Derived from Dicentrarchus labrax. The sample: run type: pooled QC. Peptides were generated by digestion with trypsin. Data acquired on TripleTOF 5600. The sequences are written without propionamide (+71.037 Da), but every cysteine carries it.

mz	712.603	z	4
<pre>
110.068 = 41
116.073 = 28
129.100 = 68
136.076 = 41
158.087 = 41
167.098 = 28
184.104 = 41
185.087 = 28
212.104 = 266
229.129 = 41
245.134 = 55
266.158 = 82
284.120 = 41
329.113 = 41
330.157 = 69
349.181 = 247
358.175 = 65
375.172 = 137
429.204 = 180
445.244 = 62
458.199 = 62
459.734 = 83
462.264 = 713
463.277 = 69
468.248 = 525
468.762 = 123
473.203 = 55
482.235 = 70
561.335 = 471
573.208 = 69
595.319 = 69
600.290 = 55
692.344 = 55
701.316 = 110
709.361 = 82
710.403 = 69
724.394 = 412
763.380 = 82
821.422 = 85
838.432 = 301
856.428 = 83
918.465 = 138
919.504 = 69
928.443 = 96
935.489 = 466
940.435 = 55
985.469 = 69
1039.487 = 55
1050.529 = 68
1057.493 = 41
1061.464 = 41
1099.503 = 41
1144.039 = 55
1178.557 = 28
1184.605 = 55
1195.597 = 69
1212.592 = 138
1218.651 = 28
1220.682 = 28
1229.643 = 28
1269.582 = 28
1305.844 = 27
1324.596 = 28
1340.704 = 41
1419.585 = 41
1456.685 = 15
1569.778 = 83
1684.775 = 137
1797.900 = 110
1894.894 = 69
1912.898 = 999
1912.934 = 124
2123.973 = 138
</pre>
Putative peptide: HKTDLNFENLKGGDDLDPNYVLSSR
Posterior probability: 0.99
Mods: none
Formula: C123H191N35O43
Theoretical neutral mass: 2846.3835 Da
Matched intensity: 72%
Bond coverage: 18 of 24
Interpreted peaks: 136.076 = Imm-Y; 212.104 = internal PN; 266.158 = b2; 349.181 = y3; 445.244 = y4-17; 459.734 = y8-17^2; 462.264 = y4; 468.248 = y8^2; 482.235 = b4; 561.335 = y5; 595.319 = b5; 692.344 = b6-17; 709.361 = b6; 724.394 = y6; 821.422 = y7-17; 838.432 = y7; 856.428 = b7; 918.465 = y8-17; 935.489 = y8; 985.469 = b8; 1050.529 = y9; 1099.503 = b9; 1144.039 = b20^2; 1184.605 = a10; 1212.592 = b10; 1340.704 = b11; 1569.778 = b14; 1684.775 = b15; 1797.900 = b16; 1894.894 = b17-18; 1912.898 = b17; 2123.973 = b19